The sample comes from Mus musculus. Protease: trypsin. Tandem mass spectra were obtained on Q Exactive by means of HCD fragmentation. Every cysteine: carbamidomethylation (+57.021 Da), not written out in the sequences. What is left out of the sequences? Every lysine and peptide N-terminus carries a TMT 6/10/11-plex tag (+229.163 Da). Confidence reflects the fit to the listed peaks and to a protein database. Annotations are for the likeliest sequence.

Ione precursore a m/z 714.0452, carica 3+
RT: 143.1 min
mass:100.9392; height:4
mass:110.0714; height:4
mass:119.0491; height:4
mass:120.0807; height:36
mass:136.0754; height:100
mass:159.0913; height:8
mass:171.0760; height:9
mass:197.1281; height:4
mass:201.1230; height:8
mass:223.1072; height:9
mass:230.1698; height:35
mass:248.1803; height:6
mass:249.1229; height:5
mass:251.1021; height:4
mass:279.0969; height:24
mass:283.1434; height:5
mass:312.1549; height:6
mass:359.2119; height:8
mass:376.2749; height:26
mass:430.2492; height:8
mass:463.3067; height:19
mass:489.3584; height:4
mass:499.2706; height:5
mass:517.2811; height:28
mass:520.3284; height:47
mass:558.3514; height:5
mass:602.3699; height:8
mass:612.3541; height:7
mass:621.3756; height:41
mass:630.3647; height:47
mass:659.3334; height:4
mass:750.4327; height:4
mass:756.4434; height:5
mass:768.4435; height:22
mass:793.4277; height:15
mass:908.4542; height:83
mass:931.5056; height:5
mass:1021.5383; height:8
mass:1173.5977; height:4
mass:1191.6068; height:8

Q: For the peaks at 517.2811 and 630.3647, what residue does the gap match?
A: Difference 113.0836, in line with leucine or isoleucine (L/I) (residue mass 113.0841).

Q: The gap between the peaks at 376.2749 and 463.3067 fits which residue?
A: Taking the difference yields 87.0318, in agreement with serine (S), residue mass 87.0320.

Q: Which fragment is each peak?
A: immonium F 120.0807, immonium Y 136.0754, internal-SI 201.1230, internal-SY-CO 223.1072, intact tag 230.1698, internal-FT 249.1229, internal-SY 251.1021, internal-YD 279.0969, b1 359.2119, y1 376.2749, b2 430.2492, y2 463.3067, b3-H2O 499.2706, b3 517.2811, y3 520.3284, a4 602.3699, b4-H2O 612.3541, y4 621.3756, b4 630.3647, y5-H2O 750.4327, y5 768.4435, b5 793.4277, b6 908.4542, y6 931.5056, b7 1021.5383, b9-H2O 1191.6068

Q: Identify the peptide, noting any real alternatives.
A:
#1 EASIYDLTSYFTGSK - 99%

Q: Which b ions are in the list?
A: b1, b2, b3, b4, b5, b6 and b7.

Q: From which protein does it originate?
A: Caspase-8 (Casp8, O89110), residues 332 to 346.